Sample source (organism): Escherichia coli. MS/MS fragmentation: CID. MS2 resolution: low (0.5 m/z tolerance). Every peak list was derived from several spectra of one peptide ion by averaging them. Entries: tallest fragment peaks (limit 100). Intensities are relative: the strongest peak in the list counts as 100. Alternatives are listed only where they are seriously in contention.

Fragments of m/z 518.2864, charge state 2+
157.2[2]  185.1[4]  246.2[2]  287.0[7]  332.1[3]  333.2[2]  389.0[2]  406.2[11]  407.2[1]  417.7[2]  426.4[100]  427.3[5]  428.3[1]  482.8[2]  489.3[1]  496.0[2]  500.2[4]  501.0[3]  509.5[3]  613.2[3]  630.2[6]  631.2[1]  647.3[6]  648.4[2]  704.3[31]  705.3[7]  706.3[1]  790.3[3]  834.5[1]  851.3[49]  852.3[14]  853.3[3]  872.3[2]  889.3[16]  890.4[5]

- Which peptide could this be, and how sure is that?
  ALFGQLC(cam)VK 0.99

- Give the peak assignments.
  y2 = 246.2, y3 = 406.2, y5 = 647.3, y6 = 704.3, y7 = 851.3, y7++ = 426.4, y8++ = 482.8, b2 = 185.1, b3 = 332.1, b7 = 790.3, b8 = 889.3, b5-NH3 = 500.2, b6-NH3 = 613.2, a2 = 157.2, y3 13C = 407.2, y5 13C = 648.4, y6 13C = 705.3, y7 13C = 852.3, b8 13C = 890.4

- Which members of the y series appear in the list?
  y2, y3, y5, y6, y7 and y8.